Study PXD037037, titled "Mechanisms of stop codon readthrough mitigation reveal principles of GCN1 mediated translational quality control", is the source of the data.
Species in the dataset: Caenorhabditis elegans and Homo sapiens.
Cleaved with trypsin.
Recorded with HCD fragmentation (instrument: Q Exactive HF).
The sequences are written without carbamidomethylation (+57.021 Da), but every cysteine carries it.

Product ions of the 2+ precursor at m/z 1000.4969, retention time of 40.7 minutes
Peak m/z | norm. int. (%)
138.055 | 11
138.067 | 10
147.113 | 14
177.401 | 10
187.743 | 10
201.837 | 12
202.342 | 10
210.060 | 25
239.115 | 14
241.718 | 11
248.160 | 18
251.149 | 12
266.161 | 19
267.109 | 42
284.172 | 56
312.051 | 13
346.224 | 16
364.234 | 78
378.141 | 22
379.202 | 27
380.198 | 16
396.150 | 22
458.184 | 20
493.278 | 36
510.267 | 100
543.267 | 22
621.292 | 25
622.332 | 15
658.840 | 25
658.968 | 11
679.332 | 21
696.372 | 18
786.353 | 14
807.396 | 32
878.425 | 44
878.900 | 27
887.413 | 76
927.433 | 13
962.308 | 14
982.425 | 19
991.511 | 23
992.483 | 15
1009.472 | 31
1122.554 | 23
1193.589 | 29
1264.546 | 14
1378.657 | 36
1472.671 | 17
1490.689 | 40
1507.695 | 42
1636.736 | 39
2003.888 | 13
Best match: LLHEEGQALNQEQPEHK
Estimated probability: 0.99
Not ruled out: nothing close
PTMs: none; Mass error: +1.7 ppm; Share of listed intensity explained: 70%; Bond coverage: 11 of 16; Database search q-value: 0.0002; Protein: Spectrin beta chain (sma-1, G5EFW3); Residues: 2677-2693; Residues whose order the peaks leave open: N10-Q13, P14-E15
Interpreted peaks:
* 147.113 = y1
* 284.172 = y2
* 510.267 = y4
* 1009.472 = y8
* 1122.554 = y9
* 1193.589 = y10
* 1378.657 = y12
* 1507.695 = y13
* 1636.736 = y14
* 887.413 = y15++
* 364.234 = b3
* 493.278 = b4
* 679.332 = b6
* 807.396 = b7
* 878.425 = b8
* 991.511 = b9
* 927.433 = b16++
* 266.161 = y2-H2O
* 621.292 = y5-NH3
* 1490.689 = y13-NH3
* 878.900 = y15-NH3++
* 346.224 = b3-H2O
* 239.115 = internal HE-CO
* 251.149 = internal LH
* 267.109 = internal HE
* 378.141 = internal HEE-H2O
* 396.150 = internal HEE